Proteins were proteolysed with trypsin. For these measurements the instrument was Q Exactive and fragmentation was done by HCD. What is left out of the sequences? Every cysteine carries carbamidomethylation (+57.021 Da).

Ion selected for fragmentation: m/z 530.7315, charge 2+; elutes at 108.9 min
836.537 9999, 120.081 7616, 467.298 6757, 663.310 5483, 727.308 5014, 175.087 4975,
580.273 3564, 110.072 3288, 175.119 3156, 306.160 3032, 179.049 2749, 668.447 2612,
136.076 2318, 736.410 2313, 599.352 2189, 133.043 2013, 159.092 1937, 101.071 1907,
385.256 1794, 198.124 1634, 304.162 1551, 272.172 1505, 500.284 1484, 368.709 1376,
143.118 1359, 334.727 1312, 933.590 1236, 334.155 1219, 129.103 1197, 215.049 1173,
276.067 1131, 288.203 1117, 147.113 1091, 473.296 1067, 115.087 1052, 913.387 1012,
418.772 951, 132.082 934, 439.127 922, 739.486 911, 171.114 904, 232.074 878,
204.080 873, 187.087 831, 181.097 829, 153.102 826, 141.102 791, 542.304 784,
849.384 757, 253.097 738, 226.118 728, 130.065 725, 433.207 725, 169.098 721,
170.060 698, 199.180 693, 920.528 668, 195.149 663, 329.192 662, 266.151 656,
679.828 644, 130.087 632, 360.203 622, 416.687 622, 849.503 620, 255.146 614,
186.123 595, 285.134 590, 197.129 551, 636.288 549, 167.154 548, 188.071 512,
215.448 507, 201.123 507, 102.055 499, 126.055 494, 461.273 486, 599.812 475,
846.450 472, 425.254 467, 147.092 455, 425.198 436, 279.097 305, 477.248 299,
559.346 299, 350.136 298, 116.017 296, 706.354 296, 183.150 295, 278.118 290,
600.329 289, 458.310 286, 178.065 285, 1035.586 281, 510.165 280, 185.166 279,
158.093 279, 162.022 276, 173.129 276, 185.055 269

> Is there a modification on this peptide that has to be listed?
Yes, oxidation on M3.

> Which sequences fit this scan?
FWM(+15.99)FEER
Est. probability: 0.99

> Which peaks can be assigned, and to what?
mz,ion
102.06,immonium E
120.08,immonium F
158.09,y1-NH3+
159.09,immonium W
175.12,y1+
304.16,y2+
306.16,a2+
334.16,b2+
433.21,y3+
580.27,y4+
663.31,y5-CH4SO+
727.31,y5+
849.38,y6-CH4SO+
913.39,y6+

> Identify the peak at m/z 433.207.
mz=433.207; ion=y3+; description=the last 3 residues (EER), charge 1+

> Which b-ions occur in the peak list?
b2.

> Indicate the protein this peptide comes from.
Probable NADH dehydrogenase [ubiquinone] iron-sulfur protein 2, mitochondrial (gas-1, Q93873, Caenorhabditis elegans), residues 220 to 226 (other genes whose proteins hold it: 15).

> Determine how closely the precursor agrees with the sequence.
The expected m/z is 530.7315, making the error 0.0 ppm.